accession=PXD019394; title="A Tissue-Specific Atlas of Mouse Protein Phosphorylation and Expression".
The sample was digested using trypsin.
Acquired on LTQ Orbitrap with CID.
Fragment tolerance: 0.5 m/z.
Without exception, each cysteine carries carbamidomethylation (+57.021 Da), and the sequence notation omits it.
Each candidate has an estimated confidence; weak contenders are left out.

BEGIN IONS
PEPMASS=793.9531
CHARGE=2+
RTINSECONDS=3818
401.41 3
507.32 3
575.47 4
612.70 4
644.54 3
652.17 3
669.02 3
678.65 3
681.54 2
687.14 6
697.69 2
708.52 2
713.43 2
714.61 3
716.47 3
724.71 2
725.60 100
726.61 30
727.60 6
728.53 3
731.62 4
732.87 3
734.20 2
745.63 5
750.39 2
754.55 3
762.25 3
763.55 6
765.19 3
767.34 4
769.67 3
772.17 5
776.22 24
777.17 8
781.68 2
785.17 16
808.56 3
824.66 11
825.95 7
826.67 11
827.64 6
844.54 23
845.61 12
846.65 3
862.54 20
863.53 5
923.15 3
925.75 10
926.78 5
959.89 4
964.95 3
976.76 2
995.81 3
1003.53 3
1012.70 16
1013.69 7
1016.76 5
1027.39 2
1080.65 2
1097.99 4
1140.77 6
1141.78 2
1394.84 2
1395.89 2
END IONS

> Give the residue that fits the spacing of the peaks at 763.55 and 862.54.
The distance between the peaks is 98.99, which fits the residue mass of valine (V), 99.07.

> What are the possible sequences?
ITMTQSTVPLNLIR
Confidence: near certain

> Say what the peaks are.
401.41: y3, 725.60: y6, 824.66: y7, 925.75: y8, 1012.70: y9, 1140.77: y10, 575.47: b5, 763.55: b7, 862.54: b8, 708.52: y6-17, 644.54: b6-18, 844.54: b8-18, 1394.84: b13-18, 785.17: parent-18(2+), 726.61: y6 M+1, 845.61: b8-18 M+1, 863.53: b8 M+1, 926.78: y8 M+1, 1013.69: y9 M+1, 1141.78: y10 M+1

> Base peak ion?
The ion at m/z 725.60 is y6, corresponding to the last 6 residues (PLNLIR), charge 1+.

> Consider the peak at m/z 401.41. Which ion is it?
The peak at m/z 401.41 is the ion y3, which here means the last 3 residues (LIR), charge 1+.

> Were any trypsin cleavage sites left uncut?
No missed cleavages.

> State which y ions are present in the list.
y3, y6, y7, y8, y9 and y10.